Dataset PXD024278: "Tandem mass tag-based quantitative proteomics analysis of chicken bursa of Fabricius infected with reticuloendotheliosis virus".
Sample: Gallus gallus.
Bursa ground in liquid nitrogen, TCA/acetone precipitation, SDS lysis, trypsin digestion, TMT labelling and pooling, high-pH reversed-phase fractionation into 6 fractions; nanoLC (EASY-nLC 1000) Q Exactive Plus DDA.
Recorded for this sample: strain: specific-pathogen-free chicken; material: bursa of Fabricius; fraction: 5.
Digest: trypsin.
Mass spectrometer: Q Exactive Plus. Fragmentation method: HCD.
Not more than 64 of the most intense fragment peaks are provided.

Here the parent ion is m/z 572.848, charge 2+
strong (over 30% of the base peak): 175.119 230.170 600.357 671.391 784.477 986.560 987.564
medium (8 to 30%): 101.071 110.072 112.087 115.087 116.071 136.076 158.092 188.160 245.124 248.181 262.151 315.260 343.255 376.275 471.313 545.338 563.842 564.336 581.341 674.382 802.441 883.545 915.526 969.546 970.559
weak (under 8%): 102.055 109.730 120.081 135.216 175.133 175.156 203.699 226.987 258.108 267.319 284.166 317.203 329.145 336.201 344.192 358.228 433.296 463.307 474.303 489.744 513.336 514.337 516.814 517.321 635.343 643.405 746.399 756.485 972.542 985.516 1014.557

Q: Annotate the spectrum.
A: 175.12 -> y(1), 262.15 -> y(2), 474.30 -> y(4), 545.34 -> y(5), 674.38 -> y(6), 802.44 -> y(7), 343.26 -> b(1), 471.31 -> b(2), 600.36 -> b(3), 671.39 -> b(4), 784.48 -> b(5), 883.55 -> b(6), 158.09 -> y(1)-NH3, 245.12 -> y(2)-NH3, 344.19 -> y(3)-NH3, 315.26 -> a(1), 756.49 -> a(5), 563.84 -> prec-H2O(2+), 564.34 -> prec-NH3(2+), 258.11 -> int QE, 329.15 -> int QEA, 101.07 -> Q immonium, 102.06 -> E immonium, 112.09 -> R-NH3 immonium, 230.17 -> intact tag

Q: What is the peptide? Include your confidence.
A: (tmt)-LQEALVSR
Conf.: 99%

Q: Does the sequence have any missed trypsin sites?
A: None were missed.

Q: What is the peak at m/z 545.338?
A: The ion at m/z 545.338 is y(5), corresponding to the last 5 residues (ALVSR), charge 1+.